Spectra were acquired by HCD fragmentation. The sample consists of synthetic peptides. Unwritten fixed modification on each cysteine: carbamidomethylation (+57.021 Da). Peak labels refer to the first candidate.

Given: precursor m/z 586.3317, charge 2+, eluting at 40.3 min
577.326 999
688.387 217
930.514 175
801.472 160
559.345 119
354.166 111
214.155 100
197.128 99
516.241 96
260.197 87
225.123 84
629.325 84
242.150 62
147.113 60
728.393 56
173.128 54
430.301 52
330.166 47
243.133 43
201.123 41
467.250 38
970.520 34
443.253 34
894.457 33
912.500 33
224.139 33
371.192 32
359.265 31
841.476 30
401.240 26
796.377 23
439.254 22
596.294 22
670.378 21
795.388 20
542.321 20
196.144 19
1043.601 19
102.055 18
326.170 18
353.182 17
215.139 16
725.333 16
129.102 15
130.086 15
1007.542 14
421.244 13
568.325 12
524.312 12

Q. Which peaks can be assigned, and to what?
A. 147.113 y1 | 260.197 y2 | 359.265 y3 | 430.301 y4 | 559.345 y5 | 688.387 y6 | 801.472 y7 | 401.240 y7(2+) | 930.514 y8 | 1043.601 y9 | 242.150 b2 | 371.192 b3 | 129.102 y1-H2O | 130.086 y1-NH3 | 542.321 y5-NH3 | 670.378 y6-H2O | 912.500 y8-H2O | 224.139 b2-H2O | 225.123 b2-NH3 | 353.182 b3-H2O | 354.166 b3-NH3 | 467.250 b4-NH3 | 596.294 b5-NH3 | 725.333 b6-NH3 | 795.388 b7-H2O | 796.377 b7-NH3 | 894.457 b8-H2O | 1007.542 b9-H2O | 214.155 a2 | 577.326 prec-H2O(2+) | 215.139 int LE-CO | 243.133 int LE | 102.055 imm(E)

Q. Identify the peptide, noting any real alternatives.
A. QLELEEAVLK
Estimated confidence: confident, 99%
Likely co-fragmented peptide: SIELVLPEDR, 2+, precursor 585.82. Ions: 201.123 b2 | 330.166 b3 | 443.253 b4 | 516.241 y4 | 629.325 y5 | 728.393 y6 | 841.476 y7 | 970.520 y8